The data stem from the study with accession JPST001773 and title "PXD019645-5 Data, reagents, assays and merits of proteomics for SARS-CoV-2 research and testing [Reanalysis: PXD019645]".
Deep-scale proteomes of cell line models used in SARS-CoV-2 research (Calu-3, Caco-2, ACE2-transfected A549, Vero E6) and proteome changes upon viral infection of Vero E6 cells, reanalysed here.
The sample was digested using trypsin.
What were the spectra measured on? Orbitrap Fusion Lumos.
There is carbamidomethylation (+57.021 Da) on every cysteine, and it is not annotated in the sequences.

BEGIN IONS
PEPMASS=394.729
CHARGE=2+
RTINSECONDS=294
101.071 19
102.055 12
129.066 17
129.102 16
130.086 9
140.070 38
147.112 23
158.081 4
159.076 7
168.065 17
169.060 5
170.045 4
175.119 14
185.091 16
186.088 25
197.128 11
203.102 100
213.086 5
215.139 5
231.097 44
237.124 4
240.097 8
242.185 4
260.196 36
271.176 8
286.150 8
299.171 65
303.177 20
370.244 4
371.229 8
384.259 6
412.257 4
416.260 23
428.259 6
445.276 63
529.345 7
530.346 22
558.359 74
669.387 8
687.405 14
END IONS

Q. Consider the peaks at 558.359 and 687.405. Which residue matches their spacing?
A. Observed difference: 129.046. Matching residue: glutamate (E). Residue mass: 129.043.

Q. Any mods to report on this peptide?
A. The answer is no.

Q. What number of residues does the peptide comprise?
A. 7 residues.

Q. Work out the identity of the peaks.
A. 101.071 (immonium Q); 102.055 (immonium E); 129.102 (y1-H2O); 130.086 (y1-NH3); 147.112 (y1); 186.088 (GQ internal); 203.102 (a2); 213.086 (b2-H2O); 231.097 (b2); 242.185 (y2-H2O); 260.196 (y2); 299.171 (IGQ internal); 370.244 (y3-H2O); 371.229 (y3-NH3); 412.257 (IGQI internal); 445.276 (y4); 558.359 (y5); 669.387 (y6-H2O); 687.405 (y6)

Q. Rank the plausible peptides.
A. TEIGQIK, very high, 99%

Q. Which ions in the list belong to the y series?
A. y1, y2, y4, y5 and y6.